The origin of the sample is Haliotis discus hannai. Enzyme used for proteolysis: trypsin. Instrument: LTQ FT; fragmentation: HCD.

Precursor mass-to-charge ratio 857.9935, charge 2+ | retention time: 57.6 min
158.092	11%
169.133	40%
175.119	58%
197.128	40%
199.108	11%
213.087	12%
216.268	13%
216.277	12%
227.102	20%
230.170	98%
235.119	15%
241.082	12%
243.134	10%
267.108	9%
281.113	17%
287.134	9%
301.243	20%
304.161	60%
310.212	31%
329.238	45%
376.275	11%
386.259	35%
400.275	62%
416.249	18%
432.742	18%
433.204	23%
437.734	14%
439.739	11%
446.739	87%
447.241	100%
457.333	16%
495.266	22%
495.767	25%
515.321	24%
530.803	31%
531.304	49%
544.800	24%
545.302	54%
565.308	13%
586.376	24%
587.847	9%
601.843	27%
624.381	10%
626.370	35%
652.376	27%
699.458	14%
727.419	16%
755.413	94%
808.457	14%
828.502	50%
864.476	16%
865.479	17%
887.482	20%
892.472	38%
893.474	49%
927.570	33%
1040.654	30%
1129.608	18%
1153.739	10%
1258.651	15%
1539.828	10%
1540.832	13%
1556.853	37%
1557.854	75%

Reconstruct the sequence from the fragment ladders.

Precursor m/z = 857.9935, charge = 2+, neutral mass = 1713.972 Da.

Stepping through the y ions from the C-terminus, beginning from water plus a proton (19.018):
y1 175.119: +156.101 = R
y2 304.161: +129.042 = E
y3 433.204: +129.043 = E
y 887.482: +454.278 = an unread stretch
y 1129.608: +242.126 = a gap that fits E + L/I (order open)
y 1258.651: +129.043 = E
From the last y ion to the whole peptide (MH+): 456.33 = a gap that fits K(+229.16) + V (order open)

Here is the b series, read from the N-terminus and starting from a proton (1.007):
b2 457.333: +456.326 = a gap that fits K(+229.16) + V (order open)
b3 586.376: +129.043 = E
b4 699.458: +113.082 = L/I
b5 828.502: +129.044 = E
b6 927.570: +99.068 = V
b7 1040.654: +113.084 = L/I
b8 1153.739: +113.085 = L/I

b 1153.739 plus y 433.204 differs from the neutral mass plus two protons by 129.04 = E

Combined: [456.326 Da]ELEVLLEEER. These steps give only the mass of each gap. Each L may be isoleucine.

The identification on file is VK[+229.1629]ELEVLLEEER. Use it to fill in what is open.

456.326: VK[+229.1629], 456.326 by calculation
Calculated mass 1713.972 Da; observed 1713.972 Da.

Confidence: high
Ion assignments: 158.092 y1-NH3, 175.119 y1, 230.170 tag ion, 287.134 y2-NH3, 304.161 y2, 433.204 y3, 457.333 b2, 565.308 y9++, 586.376 b3, 699.458 b4, 808.457 y11++, 828.502 b5, 887.482 y7, 927.570 b6, 1040.654 b7, 1129.608 y9, 1153.739 b8, 1258.651 y10